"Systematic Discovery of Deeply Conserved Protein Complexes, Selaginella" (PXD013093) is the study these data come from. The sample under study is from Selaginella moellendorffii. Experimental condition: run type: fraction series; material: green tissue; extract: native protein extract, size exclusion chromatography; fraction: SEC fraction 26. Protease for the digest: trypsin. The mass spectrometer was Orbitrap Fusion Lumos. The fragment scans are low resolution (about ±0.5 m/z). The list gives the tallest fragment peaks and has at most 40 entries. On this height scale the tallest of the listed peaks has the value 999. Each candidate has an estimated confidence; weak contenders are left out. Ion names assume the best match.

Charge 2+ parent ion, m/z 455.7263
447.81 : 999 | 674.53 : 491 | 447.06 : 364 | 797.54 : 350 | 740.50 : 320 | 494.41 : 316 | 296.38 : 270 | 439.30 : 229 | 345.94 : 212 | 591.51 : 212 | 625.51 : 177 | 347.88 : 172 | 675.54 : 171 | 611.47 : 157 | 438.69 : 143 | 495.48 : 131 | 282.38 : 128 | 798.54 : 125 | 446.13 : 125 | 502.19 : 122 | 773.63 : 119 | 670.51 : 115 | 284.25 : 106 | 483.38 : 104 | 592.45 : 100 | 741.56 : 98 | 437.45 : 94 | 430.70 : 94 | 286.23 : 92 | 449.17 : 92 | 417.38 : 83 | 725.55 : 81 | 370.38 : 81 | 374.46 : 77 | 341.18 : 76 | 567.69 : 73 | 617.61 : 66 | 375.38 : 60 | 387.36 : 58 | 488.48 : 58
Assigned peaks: [(437.45, "y3 +YVR"), (494.41, "y4 +G"), (625.51, "y5 +M"), (740.50, "y6 +D"), (797.54, "y7 +G"), (286.23, "b3 +IGD"), (417.38, "b4 +M"), (447.06, "p-H2O²⁺"), (495.48, "y4 M+1"), (741.56, "y6 M+1"), (798.54, "y7 M+1")]
Interpretation: IGDMGYVR (prob. 99%)
Modifications: none
Calculated mass: 909.4378 Da
Error: +0.2 ppm
Bond coverage: 5 of 7
Observed mass: 909.438 Da
Stretches of unproven order: Y6-R8